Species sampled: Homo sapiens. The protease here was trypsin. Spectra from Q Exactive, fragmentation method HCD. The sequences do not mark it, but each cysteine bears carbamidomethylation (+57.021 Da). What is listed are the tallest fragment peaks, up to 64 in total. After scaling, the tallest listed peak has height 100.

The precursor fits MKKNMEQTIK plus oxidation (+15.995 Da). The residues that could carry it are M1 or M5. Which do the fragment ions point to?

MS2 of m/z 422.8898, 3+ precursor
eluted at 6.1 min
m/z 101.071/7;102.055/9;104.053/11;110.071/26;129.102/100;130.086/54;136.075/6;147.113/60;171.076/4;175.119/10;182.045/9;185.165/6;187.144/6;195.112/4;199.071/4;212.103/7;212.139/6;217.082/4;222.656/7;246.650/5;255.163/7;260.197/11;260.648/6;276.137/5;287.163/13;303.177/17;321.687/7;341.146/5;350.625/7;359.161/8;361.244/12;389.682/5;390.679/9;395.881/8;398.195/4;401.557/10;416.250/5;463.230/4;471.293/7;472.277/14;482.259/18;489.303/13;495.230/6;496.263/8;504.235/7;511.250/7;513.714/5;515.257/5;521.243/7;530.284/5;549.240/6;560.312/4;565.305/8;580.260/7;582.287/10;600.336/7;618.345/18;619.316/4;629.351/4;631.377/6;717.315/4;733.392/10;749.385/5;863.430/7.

The site that agrees with y8++ at 496.263, y6 at 749.385 and y7 at 863.430 is M1 and not M5. It sits on M1: M(+15.99)KKNMEQTIK.

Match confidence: 99%
Labelled peaks: 101.071 (imm Q), 102.055 (imm E), 104.053 (imm M), 129.102 (y1-H2O), 130.086 (y1-NH3), 147.113 (y1), 212.139 (b2-CH4SO), 260.197 (y2), 276.137 (b2), 361.244 (y3), 389.682 (b6++), 401.557 (p-CH4SO+++), 471.293 (y4-H2O), 472.277 (y4-NH3), 489.303 (y4), 495.230 (b8-H2O++), 496.263 (y8++), 504.235 (b8++), 560.312 (y9++), 600.336 (y5-H2O), 618.345 (y5), 749.385 (y6), 863.430 (y7)